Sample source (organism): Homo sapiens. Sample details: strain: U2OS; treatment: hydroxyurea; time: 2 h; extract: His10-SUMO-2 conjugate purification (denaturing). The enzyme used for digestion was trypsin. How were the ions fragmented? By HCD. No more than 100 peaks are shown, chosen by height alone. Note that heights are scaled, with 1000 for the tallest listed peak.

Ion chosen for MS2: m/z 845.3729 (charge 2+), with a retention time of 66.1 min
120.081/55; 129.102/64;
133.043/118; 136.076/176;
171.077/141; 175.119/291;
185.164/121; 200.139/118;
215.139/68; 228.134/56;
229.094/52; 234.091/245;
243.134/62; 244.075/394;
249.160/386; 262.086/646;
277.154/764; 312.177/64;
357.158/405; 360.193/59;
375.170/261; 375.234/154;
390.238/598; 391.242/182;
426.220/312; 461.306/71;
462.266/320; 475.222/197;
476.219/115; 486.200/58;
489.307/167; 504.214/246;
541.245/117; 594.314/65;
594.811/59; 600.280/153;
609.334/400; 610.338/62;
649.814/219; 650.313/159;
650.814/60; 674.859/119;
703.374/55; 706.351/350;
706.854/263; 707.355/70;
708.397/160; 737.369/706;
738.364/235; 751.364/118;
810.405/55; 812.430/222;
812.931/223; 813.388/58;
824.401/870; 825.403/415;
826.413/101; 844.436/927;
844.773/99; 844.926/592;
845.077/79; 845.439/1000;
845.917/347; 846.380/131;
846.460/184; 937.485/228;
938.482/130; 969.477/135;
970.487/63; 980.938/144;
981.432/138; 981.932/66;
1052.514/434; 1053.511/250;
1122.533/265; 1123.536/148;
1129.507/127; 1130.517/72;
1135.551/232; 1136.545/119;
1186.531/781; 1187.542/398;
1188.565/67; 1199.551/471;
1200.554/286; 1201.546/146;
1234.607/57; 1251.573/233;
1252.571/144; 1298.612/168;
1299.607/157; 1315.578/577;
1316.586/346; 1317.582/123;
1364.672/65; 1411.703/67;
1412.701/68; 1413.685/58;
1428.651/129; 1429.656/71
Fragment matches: y1 175.119; y3 375.234; y4 462.266; y5 609.334; y6 708.397; y8 969.477; y9 1129.507; y10 1186.531; y11 1315.578; y12 1428.651; b2 262.086; b3 375.170; b4 504.214; y10-CH4SO 1122.533; y11-CH4SO 1251.573; b2-H2O 244.075; b3-H2O 357.158; b4-H2O 486.200; a1 133.043; a2 234.091; a4 476.219; immonium F 120.081; y5 iso1 610.338; y8 iso1 970.487; y10-CH4SO iso1 1123.536; y9 iso1 1130.517; y10 iso1 1187.542; y11-CH4SO iso1 1252.571; y11 iso1 1316.586; y11 iso2 1317.582; y12 iso1 1429.656
Peptide: C[+57.0215]TIEGC[+57.0215]NM[+15.9949]VFSSLR
Confidence: very strong, 99%
Mods: carbamidomethylation on C1, carbamidomethylation on C6 and oxidation on M8
Molecular formula: C68H112N20O24S3
Theoretical neutral mass: 1688.7320 Da
Error: -0.5 ppm
Residues whose order the peaks leave open: C1-T2, N7-M8, S12-L13